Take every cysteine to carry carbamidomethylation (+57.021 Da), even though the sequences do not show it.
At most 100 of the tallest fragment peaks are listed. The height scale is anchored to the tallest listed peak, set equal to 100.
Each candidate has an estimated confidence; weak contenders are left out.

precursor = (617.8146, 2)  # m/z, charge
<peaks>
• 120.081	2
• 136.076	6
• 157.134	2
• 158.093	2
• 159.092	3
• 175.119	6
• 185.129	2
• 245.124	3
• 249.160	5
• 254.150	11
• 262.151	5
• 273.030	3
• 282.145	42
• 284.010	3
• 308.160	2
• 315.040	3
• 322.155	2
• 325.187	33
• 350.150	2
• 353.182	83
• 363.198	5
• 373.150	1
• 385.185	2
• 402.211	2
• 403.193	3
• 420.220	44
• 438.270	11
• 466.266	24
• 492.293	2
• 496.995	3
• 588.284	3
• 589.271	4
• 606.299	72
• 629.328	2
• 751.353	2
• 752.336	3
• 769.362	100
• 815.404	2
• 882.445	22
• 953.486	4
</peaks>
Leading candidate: [Gln->pyro-Glu]-QGLALYWGTSR
Assignment confidence: 0.99
Modifications: cyclisation to pyroglutamate on the N-terminus
Molecular formula: C57H83N15O16
Mass error: +0.3 ppm
Matched intensity: 96%
Source protein: Voltage-gated potassium channel subunit beta-3 (KCNAB3, O43448)
Explained peaks: 136.076 (immonium Y); 157.134 (internal LA-CO); 158.093 (y1-NH3); 159.092 (immonium W); 175.119 (y1); 185.129 (internal LA); 245.124 (y2-NH3); 254.150 (a3); 262.151 (y2); 282.145 (b3); 322.155 (internal YW-CO); 325.187 (a4); 350.150 (internal YW); 353.182 (b4); 363.198 (y3); 385.185 (y6 2+); 402.211 (y4-H2O); 403.193 (y4-NH3); 420.220 (y4); 438.270 (a5); 466.266 (b5); 588.284 (y5-H2O); 589.271 (y5-NH3); 606.299 (y5); 629.328 (b6); 751.353 (y6-H2O); 752.336 (y6-NH3); 769.362 (y6); 815.404 (b7); 882.445 (y7); 953.486 (y8)

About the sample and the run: The sample was prepared from Homo sapiens. The fragments were produced by HCD.